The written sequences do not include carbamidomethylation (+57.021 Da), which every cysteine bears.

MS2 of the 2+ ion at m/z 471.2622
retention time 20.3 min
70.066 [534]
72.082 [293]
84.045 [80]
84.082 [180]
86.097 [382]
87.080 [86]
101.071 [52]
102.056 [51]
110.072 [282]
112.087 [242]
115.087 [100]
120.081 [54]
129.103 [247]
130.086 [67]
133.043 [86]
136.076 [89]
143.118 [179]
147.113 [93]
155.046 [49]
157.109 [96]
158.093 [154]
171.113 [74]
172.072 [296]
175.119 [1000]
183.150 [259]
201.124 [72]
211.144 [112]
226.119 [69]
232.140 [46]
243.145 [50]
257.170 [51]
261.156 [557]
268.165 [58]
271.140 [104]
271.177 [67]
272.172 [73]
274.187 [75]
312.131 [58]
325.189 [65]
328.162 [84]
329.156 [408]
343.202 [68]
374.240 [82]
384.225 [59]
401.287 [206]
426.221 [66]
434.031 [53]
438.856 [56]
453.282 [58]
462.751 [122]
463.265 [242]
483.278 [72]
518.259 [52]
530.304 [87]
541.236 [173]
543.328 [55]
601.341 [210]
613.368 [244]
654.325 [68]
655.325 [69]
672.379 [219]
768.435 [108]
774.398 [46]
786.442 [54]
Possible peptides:
- RGDPDLLR (confident)
Mods: none
Calculated monoisotopic mass: 940.5090 Da
Precursor error: +0.9 ppm
Explained intensity: 40%
Backbone bonds with an ion: 4 of 7
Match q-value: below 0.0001
Source protein: Uncharacterized protein (FRAAL1867, Q0RPL4)
Organism: Frankia alni
Residues whose order the peaks leave open: R1-D3, P4-D5
Peak labels: y1 (175.12), y3 (401.29), y5 (613.37), b3 (329.16), b5 (541.24), b6 (654.33), y1-H2O (157.11), y1-NH3 (158.09), y2-NH3 (271.18), b3-NH3 (312.13), prec-NH3(2+) (462.75), immonium P (70.07), immonium L/I (86.10), immonium R-NH3 (112.09)
Probably co-isolated: GNVAAANLGR [z=2] - b2 (172.07), y2 (232.14), b3 (271.14), y5 (530.30), y6 (601.34), y7 (672.38)

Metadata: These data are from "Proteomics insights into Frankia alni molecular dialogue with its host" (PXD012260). The sample material stems from Frankia alni ACN14a. Sample conditions: strain: ACN14a. Digestion of the proteins employed trypsin. Spectra from Q Exactive.